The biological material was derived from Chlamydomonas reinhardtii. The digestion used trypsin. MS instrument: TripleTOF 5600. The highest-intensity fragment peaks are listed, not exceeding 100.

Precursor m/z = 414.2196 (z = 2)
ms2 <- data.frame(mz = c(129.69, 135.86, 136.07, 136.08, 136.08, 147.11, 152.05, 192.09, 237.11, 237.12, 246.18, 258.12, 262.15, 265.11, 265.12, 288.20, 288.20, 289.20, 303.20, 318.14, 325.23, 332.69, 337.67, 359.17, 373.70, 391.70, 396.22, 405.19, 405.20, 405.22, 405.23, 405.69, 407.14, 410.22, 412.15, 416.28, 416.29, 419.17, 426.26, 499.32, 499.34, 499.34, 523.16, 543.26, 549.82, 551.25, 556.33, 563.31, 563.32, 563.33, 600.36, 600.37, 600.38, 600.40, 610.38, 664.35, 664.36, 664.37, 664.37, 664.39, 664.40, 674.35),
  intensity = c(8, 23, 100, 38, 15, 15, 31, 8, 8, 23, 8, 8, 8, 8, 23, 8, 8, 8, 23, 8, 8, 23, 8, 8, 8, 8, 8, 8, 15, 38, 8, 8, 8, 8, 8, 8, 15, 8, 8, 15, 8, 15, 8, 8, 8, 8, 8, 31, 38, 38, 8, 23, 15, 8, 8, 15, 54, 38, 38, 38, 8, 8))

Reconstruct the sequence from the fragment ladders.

From precursor m/z 414.2196 and charge 2+, the neutral mass comes to 826.425 Da.

y series, read from the C-terminus, starting from water plus a proton (19.018):
y2 246.18: +227.16 = a mass that would fit K + V
y3 303.20: +57.02 = G
y4 416.29: +113.09 = L/I
y5 563.32: +147.03 = M(+15.99)
y6 664.37: +101.05 = T
MH+ exceeds the last y ion by 163.06, corresponding to Y

Take a proton (1.007) as the start and read the b series from the N-terminus:
b2 265.12: +264.11 = a mass that would fit T + Y
b3 412.15: +147.03 = M(+15.99)

Result: YTM(ox)LG[gap 227.16], incomplete where a mass is shown. L = Leu or Ile.

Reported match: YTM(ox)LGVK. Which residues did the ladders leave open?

The gap of 227.16 is VK, calculated 227.163.
Peptide mass: 826.426 Da (calculated).

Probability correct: 0.98
Matched peaks: 246.18 is y2, 303.20 is y3, 416.29 is y4, 563.32 is y5, 664.37 is y6, 332.69 is y6 2+, 265.12 is b2, 412.15 is b3, 499.32 is y5-CH4SO, 600.37 is y6-CH4SO, 237.12 is a2, 405.22 is precursor-H2O 2+, 136.08 is Imm-Y